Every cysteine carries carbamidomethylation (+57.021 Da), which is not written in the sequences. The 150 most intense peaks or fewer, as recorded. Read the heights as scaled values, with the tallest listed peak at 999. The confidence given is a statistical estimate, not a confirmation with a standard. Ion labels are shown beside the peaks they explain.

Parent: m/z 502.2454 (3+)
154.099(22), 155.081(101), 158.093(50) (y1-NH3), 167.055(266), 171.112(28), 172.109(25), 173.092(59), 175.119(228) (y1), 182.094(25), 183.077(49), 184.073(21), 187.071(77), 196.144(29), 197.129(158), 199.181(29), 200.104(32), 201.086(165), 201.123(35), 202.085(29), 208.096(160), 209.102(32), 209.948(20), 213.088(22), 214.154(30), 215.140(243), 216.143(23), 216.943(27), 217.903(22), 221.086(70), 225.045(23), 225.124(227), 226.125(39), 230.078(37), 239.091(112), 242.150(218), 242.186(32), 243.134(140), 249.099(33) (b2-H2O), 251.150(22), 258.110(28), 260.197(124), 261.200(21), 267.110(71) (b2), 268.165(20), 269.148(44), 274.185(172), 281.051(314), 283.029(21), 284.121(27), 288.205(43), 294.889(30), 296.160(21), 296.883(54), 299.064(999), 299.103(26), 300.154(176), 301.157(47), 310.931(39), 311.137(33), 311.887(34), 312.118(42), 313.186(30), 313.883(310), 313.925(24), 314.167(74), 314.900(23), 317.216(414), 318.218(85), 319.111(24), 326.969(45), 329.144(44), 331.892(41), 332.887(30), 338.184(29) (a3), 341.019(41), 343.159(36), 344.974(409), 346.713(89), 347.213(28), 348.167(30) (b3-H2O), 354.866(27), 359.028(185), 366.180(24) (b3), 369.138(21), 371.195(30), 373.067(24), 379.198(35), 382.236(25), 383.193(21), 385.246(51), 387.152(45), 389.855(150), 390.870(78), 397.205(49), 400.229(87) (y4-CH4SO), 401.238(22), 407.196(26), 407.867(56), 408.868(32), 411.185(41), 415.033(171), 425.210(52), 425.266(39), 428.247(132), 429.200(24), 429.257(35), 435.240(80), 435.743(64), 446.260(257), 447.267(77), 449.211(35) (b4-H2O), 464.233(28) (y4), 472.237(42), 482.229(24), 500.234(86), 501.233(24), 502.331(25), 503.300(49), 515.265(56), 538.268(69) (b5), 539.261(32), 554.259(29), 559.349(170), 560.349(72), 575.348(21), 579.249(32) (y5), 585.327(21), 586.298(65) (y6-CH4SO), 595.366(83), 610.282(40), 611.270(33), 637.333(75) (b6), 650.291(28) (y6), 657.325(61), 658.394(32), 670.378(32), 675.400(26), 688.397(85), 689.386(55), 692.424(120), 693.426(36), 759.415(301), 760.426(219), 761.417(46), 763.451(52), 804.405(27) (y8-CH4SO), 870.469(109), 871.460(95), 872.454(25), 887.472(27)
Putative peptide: HEVTAVFAADAM(ox)AR
Conf.: 0.90
Alternatives: none
Mods: oxidation on M12; Formula: C64H101N19O21S; Monoisotopic mass: 1503.7140 Da; Mass error: +0.2 ppm; Bond coverage: 8 of 13; From protein: 2-hydroxyacyl-CoA lyase 2 (ILVBL, A1L0T0); Residues: 97-110; Species: Homo sapiens; Precursor neutral mass: 1503.714 Da; Order taken from the database: H1-E2, T4-A5, F7-A8, A11-A13
Probably co-isolated: LQAEIEGLK [z=2] - b2 at 242.150, y2 at 260.197, b3 at 313.186, y3 at 317.216, y4 at 446.260, y5 at 559.349

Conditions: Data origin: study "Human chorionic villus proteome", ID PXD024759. In terms of species, the sample is from Homo sapiens. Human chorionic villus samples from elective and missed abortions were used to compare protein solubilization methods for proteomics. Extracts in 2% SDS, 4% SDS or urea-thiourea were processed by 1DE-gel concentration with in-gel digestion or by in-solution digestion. Recorded for this sample: material: chorionic villus. Protease: trypsin. Mass spectrometer: Q Exactive.